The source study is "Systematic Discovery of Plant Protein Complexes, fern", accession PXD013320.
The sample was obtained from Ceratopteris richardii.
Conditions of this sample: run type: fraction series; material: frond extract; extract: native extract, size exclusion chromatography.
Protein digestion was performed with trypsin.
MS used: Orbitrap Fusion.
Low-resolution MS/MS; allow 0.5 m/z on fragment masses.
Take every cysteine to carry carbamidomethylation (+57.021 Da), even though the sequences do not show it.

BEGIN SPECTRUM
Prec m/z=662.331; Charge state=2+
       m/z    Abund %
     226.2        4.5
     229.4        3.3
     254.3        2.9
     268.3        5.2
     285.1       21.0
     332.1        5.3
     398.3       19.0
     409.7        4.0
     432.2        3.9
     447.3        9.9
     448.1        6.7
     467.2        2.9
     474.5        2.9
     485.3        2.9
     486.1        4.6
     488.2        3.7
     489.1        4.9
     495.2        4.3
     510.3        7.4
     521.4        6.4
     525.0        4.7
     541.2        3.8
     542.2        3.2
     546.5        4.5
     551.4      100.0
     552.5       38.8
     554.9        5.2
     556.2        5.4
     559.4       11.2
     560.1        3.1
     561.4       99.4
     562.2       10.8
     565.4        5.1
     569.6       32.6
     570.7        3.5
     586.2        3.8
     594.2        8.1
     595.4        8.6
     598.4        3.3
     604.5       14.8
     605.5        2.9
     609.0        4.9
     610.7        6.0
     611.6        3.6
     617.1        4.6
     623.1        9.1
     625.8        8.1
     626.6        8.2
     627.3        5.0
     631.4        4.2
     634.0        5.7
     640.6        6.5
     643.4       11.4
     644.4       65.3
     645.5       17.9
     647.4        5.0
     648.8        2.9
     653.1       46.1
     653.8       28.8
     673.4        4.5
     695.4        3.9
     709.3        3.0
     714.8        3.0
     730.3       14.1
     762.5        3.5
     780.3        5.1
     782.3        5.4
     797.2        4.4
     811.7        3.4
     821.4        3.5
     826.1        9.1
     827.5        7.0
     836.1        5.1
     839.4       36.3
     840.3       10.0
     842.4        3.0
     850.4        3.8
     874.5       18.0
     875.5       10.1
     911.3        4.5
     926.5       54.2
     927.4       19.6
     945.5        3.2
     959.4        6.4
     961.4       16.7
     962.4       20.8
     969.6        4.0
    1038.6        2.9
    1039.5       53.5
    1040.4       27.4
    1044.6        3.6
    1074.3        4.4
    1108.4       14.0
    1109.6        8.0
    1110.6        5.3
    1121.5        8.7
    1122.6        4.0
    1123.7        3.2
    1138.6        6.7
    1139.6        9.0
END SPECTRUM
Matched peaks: {"332.1": "y3 +NAK", "447.3": "y4 +D", "594.2": "y5 +F", "695.4": "y6 +T", "782.3": "y7 +S", "839.4": "y8 +G", "926.5": "y9 +S", "1039.5": "y10 +L", "1138.6": "y11 +V", "569.6": "y11^2", "285.1": "b3 +NAV", "398.3": "b4 +L", "485.3": "b5 +S", "730.3": "b8 +GST", "821.4": "y8-18", "1121.5": "y11-17", "268.3": "b3-17", "467.2": "b5-18", "653.1": "p-18^2", "840.3": "y8 13C", "927.4": "y9 13C", "1040.4": "y10 13C", "1122.6": "y11-17 13C"}
Assignment: NAVLSGSTFDNAK (confidence 99%)
Chemical formula: C56H90N16O21; Monoisotopic mass: 1322.6466 Da; Intensity explained: 34%; Bonds covered: 9 of 12; Protein: Thylakoid lumenal 17.4 kDa protein, chloroplastic (KP509_38G025800, A0A8T2Q334); Protein's organism: Ceratopteris richardii